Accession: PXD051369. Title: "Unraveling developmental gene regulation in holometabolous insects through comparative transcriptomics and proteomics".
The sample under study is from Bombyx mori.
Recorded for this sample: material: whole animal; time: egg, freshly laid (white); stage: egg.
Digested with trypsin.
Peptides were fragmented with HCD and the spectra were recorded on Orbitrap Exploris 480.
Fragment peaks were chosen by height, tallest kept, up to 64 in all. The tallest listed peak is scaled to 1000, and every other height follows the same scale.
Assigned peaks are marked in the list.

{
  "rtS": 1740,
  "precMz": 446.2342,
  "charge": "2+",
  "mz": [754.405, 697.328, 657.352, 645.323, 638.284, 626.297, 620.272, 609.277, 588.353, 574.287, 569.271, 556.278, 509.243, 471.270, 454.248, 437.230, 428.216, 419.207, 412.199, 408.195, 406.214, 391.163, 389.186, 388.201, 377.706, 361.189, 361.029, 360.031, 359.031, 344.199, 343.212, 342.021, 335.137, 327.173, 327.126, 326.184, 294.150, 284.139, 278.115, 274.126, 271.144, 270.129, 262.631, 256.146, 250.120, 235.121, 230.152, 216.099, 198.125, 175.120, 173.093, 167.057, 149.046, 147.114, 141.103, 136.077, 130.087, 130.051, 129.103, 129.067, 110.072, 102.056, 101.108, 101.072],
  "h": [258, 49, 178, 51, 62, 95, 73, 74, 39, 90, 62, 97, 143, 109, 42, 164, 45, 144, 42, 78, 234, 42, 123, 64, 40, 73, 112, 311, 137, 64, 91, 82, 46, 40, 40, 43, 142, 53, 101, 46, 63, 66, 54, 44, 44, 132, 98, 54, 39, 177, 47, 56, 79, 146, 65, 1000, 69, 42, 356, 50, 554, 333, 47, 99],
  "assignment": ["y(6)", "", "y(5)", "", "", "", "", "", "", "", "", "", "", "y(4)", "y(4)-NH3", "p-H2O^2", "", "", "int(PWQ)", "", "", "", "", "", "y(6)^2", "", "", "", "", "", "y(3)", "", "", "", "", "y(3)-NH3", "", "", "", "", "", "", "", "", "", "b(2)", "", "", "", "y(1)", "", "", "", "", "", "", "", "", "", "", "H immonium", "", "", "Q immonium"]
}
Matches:
#1 HPWQPAR - near certain, 99%
PTMs: none
Chemical formula: C41H58N14O9
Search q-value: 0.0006
Stretches of unproven order: P5-A6
Probably mixed in: KYNYGAETNM[Oxidation]K/3 at m/z 445.54, with 147.114 y(1), 294.150 y(2), 406.214 b(3), 408.195 y(3), 509.243 y(4), 626.297 b(5), 638.284 y(5)